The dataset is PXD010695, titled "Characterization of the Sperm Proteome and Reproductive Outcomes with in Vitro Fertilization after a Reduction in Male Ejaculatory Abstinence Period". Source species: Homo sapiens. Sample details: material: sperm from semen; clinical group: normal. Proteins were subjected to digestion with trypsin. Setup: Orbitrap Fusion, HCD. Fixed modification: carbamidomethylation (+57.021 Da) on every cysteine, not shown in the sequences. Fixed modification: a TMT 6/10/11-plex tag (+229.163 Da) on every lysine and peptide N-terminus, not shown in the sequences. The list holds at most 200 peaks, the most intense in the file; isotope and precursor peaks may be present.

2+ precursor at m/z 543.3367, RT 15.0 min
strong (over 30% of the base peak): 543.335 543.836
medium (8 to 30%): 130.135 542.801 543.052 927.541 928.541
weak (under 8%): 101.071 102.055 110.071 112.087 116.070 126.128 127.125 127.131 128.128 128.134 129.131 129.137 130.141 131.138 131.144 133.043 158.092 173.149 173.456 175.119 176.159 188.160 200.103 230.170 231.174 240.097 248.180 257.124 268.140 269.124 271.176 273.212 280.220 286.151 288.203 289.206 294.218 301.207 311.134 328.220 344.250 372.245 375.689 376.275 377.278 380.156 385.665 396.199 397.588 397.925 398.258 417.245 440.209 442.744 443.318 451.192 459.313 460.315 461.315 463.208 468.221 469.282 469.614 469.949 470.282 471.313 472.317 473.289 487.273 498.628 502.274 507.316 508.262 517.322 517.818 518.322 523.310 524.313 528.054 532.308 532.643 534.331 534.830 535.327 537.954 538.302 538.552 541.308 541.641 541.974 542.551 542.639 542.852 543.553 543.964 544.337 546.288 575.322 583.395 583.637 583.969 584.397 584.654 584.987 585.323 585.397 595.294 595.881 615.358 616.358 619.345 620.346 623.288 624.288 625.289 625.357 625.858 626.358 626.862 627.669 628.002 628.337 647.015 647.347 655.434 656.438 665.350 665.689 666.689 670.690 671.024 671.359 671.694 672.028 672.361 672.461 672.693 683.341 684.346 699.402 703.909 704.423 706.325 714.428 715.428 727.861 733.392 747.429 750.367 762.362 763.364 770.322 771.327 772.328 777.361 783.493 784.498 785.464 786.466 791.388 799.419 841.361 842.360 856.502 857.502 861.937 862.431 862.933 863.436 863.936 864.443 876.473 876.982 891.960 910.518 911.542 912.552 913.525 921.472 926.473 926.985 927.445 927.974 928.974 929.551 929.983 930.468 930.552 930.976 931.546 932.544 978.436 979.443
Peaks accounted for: 175.119 y1 +R, 502.274 y4 +AQQ, 615.358 y5 +L, 714.428 y6 +V, 785.464 y7 +A, 301.207 b1 +A, 372.245 b2 +A, 471.313 b3 +V, 584.397 b4 +L, 655.434 b5 +A, 783.493 b6 +Q, 158.092 y1-NH3, 286.151 y2-NH3, 273.212 a1, 344.250 a2, 443.318 a3, 534.331 parent-H2O^2+, 543.335 parent^2+, 101.071 imm(Q), 112.087 imm(R-NH3), 230.170 whole tag, 126.128 tag reporter, 127.125 tag reporter, 127.131 tag reporter, 128.128 tag reporter, 128.134 tag reporter, 129.131 tag reporter, 129.137 tag reporter, 130.135 tag reporter, 130.141 tag reporter, 131.138 tag reporter, 131.144 tag reporter, 231.174 whole tag iso1, 472.317 b3 iso1, 543.836 parent^2+ iso1, 544.337 parent^2+ iso2, 616.358 y5 iso1, 656.438 b5 iso1, 715.428 y6 iso1, 784.498 b6 iso1, 786.466 y7 iso1
Leading candidate: AAVLAQQR
Confidence: 0.99
Mods: only the fixed ones
Chemical formula: C44[13C]4H85N14[15N]O13
Cleavages seen: 7 of 7
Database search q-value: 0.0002
Neutral mass: 1084.659 Da
Order not shown by the fragments: none
Probable second peptide in the scan: KMKDTDSEEEIR (4+), giving 288.203 y2, 417.245 y3, 546.288 y4, 762.362 y6, 978.436 y8